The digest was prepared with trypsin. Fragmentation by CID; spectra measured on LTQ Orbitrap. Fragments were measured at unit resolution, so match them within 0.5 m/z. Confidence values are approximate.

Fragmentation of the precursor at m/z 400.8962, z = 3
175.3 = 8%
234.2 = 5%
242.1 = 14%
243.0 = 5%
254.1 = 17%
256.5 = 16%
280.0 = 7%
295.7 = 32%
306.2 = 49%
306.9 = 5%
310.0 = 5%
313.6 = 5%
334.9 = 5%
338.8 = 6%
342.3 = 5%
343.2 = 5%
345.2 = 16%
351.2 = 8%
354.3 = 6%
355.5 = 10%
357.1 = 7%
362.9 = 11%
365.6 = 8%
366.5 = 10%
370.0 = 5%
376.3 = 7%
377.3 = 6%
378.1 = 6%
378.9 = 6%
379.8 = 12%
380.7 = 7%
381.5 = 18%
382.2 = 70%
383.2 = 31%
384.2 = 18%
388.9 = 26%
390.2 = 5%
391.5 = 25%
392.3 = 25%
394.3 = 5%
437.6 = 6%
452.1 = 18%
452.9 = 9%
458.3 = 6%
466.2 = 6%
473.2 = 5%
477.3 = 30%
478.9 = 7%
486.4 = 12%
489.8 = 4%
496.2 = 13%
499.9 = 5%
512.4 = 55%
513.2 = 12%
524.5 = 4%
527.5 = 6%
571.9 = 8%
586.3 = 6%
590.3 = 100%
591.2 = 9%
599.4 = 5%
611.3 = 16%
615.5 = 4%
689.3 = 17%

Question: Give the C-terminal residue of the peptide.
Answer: K (lysine).

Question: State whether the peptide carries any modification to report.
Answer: No.

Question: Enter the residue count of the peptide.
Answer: The peptide has 10 residues.

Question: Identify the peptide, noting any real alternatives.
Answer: RNQIVITNDK
Confidence: high
Lower-ranked matches: -

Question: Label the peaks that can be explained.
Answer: 590.3 y5, 382.2 b3-NH3, 512.4 b4, 306.2 b5^2, 295.7 y5^2, 477.3 y4, 254.1 b2-NH3, 689.3 y6, 611.3 b5, 345.2 y6^2, 513.2 b4+i, 362.9 b6^2, 591.2 y5+i

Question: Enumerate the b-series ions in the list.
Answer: b4, b5 and b6.

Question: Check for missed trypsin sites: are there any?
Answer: Yes, 1; the enzyme did not cut after R1.

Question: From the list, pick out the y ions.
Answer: y4, y5 and y6.